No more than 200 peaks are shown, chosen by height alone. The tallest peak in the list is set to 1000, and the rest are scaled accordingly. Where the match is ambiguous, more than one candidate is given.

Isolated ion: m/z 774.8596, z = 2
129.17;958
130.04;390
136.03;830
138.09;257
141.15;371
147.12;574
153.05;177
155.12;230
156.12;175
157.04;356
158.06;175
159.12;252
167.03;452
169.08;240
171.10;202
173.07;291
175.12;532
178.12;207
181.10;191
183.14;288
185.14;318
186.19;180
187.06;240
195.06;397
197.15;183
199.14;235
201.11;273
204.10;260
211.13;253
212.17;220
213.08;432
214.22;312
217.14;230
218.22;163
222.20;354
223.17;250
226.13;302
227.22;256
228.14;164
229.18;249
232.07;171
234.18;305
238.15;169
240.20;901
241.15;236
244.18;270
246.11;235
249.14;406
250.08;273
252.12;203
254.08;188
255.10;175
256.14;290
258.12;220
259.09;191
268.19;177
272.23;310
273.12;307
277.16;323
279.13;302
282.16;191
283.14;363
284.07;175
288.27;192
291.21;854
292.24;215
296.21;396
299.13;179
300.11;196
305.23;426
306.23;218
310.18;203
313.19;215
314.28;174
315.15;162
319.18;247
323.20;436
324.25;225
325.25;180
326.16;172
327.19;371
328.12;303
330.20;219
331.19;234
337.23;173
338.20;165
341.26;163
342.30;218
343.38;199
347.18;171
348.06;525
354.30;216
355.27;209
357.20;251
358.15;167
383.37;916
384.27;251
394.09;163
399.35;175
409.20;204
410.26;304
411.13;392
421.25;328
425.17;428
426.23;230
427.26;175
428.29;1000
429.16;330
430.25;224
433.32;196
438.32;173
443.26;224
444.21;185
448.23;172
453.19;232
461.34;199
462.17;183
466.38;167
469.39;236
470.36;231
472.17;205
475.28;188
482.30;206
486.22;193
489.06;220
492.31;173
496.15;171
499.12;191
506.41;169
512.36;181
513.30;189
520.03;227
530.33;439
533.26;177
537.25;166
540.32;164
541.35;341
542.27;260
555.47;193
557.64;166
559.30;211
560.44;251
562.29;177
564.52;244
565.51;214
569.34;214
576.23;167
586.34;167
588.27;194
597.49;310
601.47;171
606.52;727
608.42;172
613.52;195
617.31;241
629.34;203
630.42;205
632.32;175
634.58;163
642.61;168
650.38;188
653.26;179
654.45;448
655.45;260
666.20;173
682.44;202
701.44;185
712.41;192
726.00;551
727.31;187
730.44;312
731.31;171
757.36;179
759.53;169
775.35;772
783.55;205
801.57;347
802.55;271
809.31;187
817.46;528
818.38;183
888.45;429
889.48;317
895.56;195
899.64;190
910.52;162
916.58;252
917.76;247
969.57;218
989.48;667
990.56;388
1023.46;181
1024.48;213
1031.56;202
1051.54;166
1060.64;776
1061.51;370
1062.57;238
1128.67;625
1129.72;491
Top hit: (pyro)-QKT(ph)PDDFLLHGSK (confident)
Calculated mass: 1547.7021 Da | Precursor mass error: +1.6 ppm | Explained intensity: 17% | Backbone bonds with an ion: 11 of 12 | Precursor neutral mass: 1547.705 Da | Order not fixed by the main ion series: Q1-K2
Peak labels: y1-H2O = 129.17 | y1 = 147.12 | b2-H2O = 222.20 | y2 = 234.18 | b2 = 240.20 | y3 = 291.21 | b3-H3PO4 = 323.20 | b3 = 421.25 | y4 = 428.29 | y4 M+1 = 429.16 | y5 = 541.35 | b6-H3PO4 = 650.38 | y6 = 654.45 | precursor-H3PO4^2 = 726.00 | y7 = 801.57 | b8-H3PO4 = 910.52 | y8 = 916.58 | y9 = 1031.56 | y10 = 1128.67 | y10 M+1 = 1129.72

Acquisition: Material from Mus musculus was analysed. Tandem mass spectra were obtained on Orbitrap Fusion Lumos. MS2 resolution: low (0.5 m/z tolerance).